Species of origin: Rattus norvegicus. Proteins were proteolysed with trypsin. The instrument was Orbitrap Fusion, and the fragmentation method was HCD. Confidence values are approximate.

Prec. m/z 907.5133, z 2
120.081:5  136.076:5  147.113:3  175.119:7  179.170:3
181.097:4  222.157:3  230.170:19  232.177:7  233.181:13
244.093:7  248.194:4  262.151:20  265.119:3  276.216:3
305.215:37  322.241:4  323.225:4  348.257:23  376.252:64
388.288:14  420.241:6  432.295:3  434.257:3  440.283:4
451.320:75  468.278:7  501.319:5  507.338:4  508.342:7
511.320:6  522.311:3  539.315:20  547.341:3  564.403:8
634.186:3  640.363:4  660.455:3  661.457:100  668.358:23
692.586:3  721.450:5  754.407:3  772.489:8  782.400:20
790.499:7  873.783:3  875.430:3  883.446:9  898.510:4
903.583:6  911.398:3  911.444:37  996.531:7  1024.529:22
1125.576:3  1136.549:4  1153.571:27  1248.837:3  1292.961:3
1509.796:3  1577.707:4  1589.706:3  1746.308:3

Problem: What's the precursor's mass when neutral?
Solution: 1813.012 Da = 2 × (m/z − 1.00728).

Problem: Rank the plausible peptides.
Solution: [TMTpro]-AYENELEPLK[TMTpro] (99%)

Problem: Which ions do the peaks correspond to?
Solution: Y immonium at 136.08; internal-EN at 244.09; whole tag at 305.22; a1 at 348.26; b1 at 376.25; y1 at 451.32; a2 at 511.32; b2 at 539.32; y2 at 564.40; a3 at 640.36; y3 at 661.46; b3 at 668.36; a4 at 754.41; y4-H2O at 772.49; b4 at 782.40; y4 at 790.50; a5 at 883.45; parent-H2O++ at 898.51; y5 at 903.58; b5 at 911.44; a6 at 996.53; b6 at 1024.53; a7 at 1125.58; b7-NH3 at 1136.55; b7 at 1153.57

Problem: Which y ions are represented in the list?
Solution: y1, y2, y3, y4 and y5.

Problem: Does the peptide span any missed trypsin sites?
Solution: There are none.

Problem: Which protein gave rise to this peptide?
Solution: DNA repair protein RAD50 (Rad50, Q9JIL8), residues 243 to 252.